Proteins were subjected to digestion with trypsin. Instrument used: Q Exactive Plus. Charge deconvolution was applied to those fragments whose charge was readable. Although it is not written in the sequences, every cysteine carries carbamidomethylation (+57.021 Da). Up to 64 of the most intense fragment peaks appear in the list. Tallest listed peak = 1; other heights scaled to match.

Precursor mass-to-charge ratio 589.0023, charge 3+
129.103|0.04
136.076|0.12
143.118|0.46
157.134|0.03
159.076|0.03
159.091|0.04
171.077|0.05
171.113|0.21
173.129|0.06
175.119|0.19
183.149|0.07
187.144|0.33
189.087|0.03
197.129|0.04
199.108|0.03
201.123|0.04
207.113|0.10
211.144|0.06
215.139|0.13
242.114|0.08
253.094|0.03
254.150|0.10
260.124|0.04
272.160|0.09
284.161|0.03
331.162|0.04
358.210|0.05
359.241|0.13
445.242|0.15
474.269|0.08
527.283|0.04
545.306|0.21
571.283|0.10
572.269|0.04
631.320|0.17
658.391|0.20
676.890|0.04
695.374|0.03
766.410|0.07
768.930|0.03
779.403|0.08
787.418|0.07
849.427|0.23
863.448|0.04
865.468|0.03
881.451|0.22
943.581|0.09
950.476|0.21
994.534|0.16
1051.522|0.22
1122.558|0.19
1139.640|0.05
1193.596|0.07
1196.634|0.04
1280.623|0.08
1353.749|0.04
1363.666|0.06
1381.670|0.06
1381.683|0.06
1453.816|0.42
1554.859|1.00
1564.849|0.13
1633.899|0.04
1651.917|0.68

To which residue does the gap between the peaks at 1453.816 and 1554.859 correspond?
The spacing comes out at 101.043. That corresponds to threonine (T), residue mass 101.048.

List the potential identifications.
LPTTGRPEAAILADIAR
Certainty: 0.99

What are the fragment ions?
internal TG: 159.076
internal PT-CO: 171.113
y1: 175.119
a2: 183.149
internal PT: 199.108
b2: 211.144
internal TTG-H2O: 242.114
internal TTG: 260.124
y3: 359.241
y4: 474.269
y5: 545.306
y6: 658.391
y13^2: 676.890
b14-NH3^2: 695.374
y15-H2O^2: 768.930
b10: 994.534
y11: 1139.640
y14: 1453.816
y15: 1554.859
y16-H2O: 1633.899
y16: 1651.917

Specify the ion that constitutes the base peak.
m/z 1554.859 corresponds to y15, i.e. the last 15 residues (TTGRPEAAILADIAR), charge 1+.

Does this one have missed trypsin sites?
Count: 0.